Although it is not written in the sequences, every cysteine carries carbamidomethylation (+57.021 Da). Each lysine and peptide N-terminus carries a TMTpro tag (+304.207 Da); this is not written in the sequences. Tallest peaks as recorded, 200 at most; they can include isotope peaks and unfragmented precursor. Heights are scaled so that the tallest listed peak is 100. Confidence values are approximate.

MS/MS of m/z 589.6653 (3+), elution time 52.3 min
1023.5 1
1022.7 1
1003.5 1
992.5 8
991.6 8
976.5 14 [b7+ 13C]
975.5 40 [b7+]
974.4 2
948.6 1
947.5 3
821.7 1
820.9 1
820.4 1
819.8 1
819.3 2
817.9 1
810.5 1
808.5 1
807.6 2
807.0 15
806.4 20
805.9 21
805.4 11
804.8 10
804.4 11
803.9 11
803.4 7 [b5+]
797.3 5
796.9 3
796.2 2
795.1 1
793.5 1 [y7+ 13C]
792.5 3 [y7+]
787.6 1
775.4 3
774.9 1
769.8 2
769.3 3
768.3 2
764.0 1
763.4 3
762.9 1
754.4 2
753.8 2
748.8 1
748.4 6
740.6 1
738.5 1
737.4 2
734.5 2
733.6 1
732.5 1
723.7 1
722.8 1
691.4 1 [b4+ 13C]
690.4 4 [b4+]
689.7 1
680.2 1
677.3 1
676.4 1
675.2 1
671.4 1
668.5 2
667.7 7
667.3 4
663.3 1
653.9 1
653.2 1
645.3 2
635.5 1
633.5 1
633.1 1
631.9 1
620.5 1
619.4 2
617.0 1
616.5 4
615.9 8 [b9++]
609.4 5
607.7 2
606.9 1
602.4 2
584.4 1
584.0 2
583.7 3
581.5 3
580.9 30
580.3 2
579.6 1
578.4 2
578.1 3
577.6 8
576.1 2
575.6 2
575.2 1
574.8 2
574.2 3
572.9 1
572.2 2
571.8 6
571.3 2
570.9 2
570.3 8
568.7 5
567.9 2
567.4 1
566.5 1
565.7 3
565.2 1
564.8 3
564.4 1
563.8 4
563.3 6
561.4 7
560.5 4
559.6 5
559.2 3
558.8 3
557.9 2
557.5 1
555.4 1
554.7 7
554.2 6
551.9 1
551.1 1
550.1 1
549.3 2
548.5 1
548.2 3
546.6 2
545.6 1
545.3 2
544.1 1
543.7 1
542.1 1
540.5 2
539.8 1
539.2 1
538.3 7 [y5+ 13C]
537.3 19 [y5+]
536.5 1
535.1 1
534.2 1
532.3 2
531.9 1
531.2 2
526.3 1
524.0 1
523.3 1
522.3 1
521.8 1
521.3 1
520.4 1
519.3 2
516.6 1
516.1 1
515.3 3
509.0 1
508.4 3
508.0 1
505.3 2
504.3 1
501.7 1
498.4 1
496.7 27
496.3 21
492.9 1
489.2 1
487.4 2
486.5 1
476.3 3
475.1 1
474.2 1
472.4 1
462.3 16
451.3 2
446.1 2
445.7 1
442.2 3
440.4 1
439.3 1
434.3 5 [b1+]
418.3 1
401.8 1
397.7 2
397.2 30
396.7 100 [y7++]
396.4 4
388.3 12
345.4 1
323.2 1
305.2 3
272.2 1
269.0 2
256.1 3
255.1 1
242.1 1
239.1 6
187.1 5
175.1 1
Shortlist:
1. EAQGLGDVRPPAPR	almost certain, 98%
Mods: only the fixed ones; Calculated mass: 1765.9760 Da; Precursor mass error: -1.1 ppm; Share of listed intensity explained: 26%; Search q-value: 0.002; Protein match: Putative serine/threonine protein kinase (KY5_1337, A0A291Q4C5); Residues the ladder does not order: A2-G4, G6-D7, V8-R9, P10-R14

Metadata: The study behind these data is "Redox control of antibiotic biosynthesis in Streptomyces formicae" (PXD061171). Material from Streptomyces formicae was analysed. The sample: material: whole-cell biomass; medium: SFM agar; time: 5 days growth. Peptides were produced with trypsin as the protease. Run on Orbitrap Eclipse, fragmented with CID. MS2 resolution: low (0.5 m/z tolerance).